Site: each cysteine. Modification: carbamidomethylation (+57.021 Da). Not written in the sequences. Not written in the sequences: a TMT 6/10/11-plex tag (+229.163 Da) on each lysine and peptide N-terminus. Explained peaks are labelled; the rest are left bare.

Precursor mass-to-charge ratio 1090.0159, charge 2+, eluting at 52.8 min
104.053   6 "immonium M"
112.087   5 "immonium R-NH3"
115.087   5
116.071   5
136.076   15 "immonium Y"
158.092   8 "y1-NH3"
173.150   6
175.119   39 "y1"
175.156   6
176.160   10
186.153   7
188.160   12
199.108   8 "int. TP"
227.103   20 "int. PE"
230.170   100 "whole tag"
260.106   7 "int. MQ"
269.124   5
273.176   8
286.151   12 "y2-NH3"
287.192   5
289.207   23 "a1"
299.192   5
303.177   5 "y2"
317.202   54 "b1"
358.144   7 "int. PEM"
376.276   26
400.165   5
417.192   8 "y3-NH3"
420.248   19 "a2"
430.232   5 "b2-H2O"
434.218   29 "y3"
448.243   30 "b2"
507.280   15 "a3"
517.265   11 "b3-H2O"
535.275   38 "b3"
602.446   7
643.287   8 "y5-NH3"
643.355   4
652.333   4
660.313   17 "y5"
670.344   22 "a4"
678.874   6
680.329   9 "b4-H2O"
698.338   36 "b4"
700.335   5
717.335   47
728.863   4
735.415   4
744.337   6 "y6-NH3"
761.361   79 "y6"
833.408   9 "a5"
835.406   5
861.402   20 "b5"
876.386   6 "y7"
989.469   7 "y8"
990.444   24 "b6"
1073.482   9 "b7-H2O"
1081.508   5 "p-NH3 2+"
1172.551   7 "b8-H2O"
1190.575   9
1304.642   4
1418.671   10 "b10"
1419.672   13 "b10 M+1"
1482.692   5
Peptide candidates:
1. SMSYYETVLDTPEMQR - 99%
Elemental formula: C91[13C]4H148N21[15N]O32S2 | Monoisotopic mass: 2178.0176 Da | Explained intensity: 78% | Bond coverage: 13 of 15

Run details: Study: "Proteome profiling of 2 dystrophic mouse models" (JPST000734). The analysed material came from Mus musculus. Sample details: strain: C57BL/6 background; material: tibialis anterior muscle; health: mixed: healthy and Duchenne muscular dystrophy models; time: 16 weeks of age; multiplexed genotypes: wild type, mdx, mdx52 (3 mice each); fraction: IEF fraction 23. Enzyme: trypsin. How were the spectra acquired? On Q Exactive, using HCD.